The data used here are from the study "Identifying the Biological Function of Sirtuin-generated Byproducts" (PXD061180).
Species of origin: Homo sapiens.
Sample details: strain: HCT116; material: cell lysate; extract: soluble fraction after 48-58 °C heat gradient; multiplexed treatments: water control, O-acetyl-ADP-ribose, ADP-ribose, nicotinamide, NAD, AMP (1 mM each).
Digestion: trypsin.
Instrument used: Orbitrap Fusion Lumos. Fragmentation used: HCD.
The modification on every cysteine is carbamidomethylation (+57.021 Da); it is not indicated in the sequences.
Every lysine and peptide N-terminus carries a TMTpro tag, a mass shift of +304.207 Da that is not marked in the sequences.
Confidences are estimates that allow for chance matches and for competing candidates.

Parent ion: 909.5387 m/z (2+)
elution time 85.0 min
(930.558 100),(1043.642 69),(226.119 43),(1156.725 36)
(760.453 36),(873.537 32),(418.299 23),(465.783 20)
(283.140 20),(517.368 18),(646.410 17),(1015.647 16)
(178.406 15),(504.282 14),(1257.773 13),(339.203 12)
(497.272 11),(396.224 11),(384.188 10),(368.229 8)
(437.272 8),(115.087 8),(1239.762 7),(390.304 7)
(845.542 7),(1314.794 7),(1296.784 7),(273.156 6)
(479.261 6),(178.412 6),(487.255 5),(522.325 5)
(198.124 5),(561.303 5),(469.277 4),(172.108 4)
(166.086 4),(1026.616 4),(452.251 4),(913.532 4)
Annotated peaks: 166.086 -> y1, 504.282 -> y4, 561.303 -> y5, 418.299 -> b1, 517.368 -> b2, 646.410 -> b3, 760.453 -> b4, 873.537 -> b5, 930.558 -> b6, 1043.642 -> b7, 1156.725 -> b8, 1257.773 -> b9, 1314.794 -> b10, 487.255 -> y4-NH3, 913.532 -> b6-NH3, 1026.616 -> b7-NH3, 1239.762 -> b9-H2O, 1296.784 -> b10-H2O, 390.304 -> a1, 845.542 -> a5, 1015.647 -> a7, 198.124 -> int. PQ-CO, 226.119 -> int. PQ, 283.140 -> int. GPQ, 339.203 -> int. PQL, 384.188 -> int. TGPQ, 396.224 -> int. GPQL
Putative peptide: IVENLGILTGPQLF
How sure: 99%
Competing matches: none found
Mods: only the fixed ones; Theoretical neutral mass: 1817.0623 Da; Mass error: +0.3 ppm; Share of listed intensity explained: 83%; Cleavages seen: 11 of 13; Species: Homo sapiens; Termini: one end was not made by the enzyme; Stretches of unproven order: P11-L13